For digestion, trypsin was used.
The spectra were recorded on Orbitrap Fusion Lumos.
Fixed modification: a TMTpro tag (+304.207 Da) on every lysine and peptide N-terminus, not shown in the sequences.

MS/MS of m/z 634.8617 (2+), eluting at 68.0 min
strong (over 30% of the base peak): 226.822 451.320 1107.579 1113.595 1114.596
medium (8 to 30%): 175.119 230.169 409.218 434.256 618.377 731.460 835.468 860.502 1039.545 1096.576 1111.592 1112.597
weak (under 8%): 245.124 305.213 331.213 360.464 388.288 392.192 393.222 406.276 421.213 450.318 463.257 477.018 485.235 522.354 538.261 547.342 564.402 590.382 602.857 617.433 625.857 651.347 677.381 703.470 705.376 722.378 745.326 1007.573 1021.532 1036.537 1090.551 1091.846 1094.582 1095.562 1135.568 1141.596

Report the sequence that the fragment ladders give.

The precursor, m/z 634.8617 with charge state 2+, has neutral mass 1267.709 Da.

y-ion ladder, read starting at the C-terminus, from H2O plus a proton (19.018):
y1 175.119: +156.101 = R
y3 409.218: +234.099 = a gap (could be A + Y, or F + S, or H + P, in either order)
y4 538.261: +129.043 = E
y5 651.347: +113.086 = L/I
y6 722.378: +71.031 = A
y7 835.468: +113.090 = L/I
Taking the last y ion from MH+ leaves 433.25 = E with the terminal +304.21

Reading the b ions from the N-terminus, with a proton (1.007) as the start:
b1 434.256: +433.249 = E with the terminal +304.21
b2 547.342: +113.086 = L/I
b3 618.377: +71.035 = A
b4 731.460: +113.083 = L/I
b5 860.502: +129.042 = E
b6 1007.573: +147.071 = F
Gap from the last b ion to MH+ - H2O: 243.13 = a gap (could be R + S, in either order)

Given the precursor mass, the b ion at 1007.573 and the y ion at 175.119 break bonds that are 87.03 apart: S

We match the spectrum to ELAIEFSR, calculated mass 1267.710 Da. Caveat: nothing in these steps tells L from I.

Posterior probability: 99%
Peaks accounted for: 175.119 -> y1, 245.124 -> y2-NH3, 305.213 -> cleaved tag, 392.192 -> y3-NH3, 409.218 -> y3, 434.256 -> b1, 538.261 -> y4, 547.342 -> b2, 590.382 -> a3, 618.377 -> b3, 625.857 -> p-H2O(2+), 651.347 -> y5, 703.470 -> a4, 722.378 -> y6, 731.460 -> b4, 835.468 -> y7, 860.502 -> b5, 1007.573 -> b6